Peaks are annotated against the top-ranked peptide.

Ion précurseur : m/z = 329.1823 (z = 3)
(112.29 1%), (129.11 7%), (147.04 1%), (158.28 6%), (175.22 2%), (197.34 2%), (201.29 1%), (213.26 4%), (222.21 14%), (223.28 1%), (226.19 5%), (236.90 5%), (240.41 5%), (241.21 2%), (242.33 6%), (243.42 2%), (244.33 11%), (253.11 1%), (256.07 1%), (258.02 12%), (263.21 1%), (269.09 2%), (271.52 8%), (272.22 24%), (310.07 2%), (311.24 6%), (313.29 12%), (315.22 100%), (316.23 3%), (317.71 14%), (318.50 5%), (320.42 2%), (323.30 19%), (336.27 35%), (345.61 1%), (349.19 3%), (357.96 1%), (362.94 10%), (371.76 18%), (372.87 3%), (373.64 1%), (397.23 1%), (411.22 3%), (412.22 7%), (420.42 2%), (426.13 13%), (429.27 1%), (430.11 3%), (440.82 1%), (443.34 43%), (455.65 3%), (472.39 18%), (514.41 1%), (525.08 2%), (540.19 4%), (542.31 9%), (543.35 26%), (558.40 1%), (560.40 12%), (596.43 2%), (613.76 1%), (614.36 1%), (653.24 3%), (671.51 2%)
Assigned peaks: y1-H2O+ at 129.11 | y3++ at 158.28 | b4-H2O++ at 213.26 | b4++ at 222.21 | y2-H2O+ at 226.19 | y2+ at 244.33 | b3-H2O+ at 311.24 | y3+ at 315.22 | precursor-H2O+++ at 323.30 | b6++ at 336.27 | b7-H2O++ at 362.94 | b7++ at 371.76 | b8-H2O++ at 411.22 | b8++ at 420.42 | b4+ at 443.34 | b5+ at 542.31 | y5+ at 543.35
Match: SLQNVEAPK, probability 0.99
Modifications: none | Elemental formula: C42H72N12O15 | Cleavages seen: 5 of 8 | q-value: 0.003 | Precursor neutral mass: 984.525 Da

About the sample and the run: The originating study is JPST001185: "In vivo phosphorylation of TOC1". Sampled organism(s): Arabidopsis thaliana. Recorded for this sample: material: leaf; extract: anti-Myc immunoprecipitate, SDS-PAGE gel band. Protein digestion was performed with trypsin. Source instrument: LTQ Orbitrap. Expect fragment mass errors of up to 0.5 m/z.